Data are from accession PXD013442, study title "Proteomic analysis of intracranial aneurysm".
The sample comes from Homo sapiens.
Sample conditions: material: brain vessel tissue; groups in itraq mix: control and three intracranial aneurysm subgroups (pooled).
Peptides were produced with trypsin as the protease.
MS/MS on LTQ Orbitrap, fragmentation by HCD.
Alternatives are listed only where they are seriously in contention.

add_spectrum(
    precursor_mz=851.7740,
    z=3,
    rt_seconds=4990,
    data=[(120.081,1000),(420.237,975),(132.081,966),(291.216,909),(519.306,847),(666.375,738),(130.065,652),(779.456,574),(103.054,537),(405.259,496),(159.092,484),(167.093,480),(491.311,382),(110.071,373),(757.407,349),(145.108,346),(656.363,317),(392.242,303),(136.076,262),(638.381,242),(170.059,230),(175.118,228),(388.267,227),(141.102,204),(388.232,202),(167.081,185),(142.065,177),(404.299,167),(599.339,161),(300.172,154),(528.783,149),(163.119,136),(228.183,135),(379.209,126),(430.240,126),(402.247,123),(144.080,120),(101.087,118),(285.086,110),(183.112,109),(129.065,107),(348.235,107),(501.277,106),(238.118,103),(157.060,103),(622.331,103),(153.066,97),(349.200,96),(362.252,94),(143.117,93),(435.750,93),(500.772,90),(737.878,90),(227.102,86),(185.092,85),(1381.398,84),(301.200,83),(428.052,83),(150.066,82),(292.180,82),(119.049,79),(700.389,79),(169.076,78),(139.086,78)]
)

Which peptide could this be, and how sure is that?
[iTRAQ4plex]-FGAVFLWDSGSSVGEITGH[Carbamidomethyl]NK[iTRAQ4plex] 0.90

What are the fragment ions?
291.216 y1, 405.259 y2, 599.339 y3, 300.172 y3(2+), 656.363 y4, 757.407 y5, 379.209 y5(2+), 435.750 y6(2+), 528.783 y8(2+), 292.180 b1, 349.200 b2, 420.237 b3, 519.306 b4, 666.375 b5, 779.456 b6, 388.232 y2-17, 392.242 a3, 491.311 a4, 638.381 a5, 129.065 GA internal, 110.071 Imm-H, 120.081 Imm-F, 159.092 Imm-W, 145.108 whole tag

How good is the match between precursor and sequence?
The deviation from the calculated m/z of 851.7707 is +3.9 ppm.

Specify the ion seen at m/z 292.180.
It is b1 at m/z 292.180: the first residue (F), charge 1+.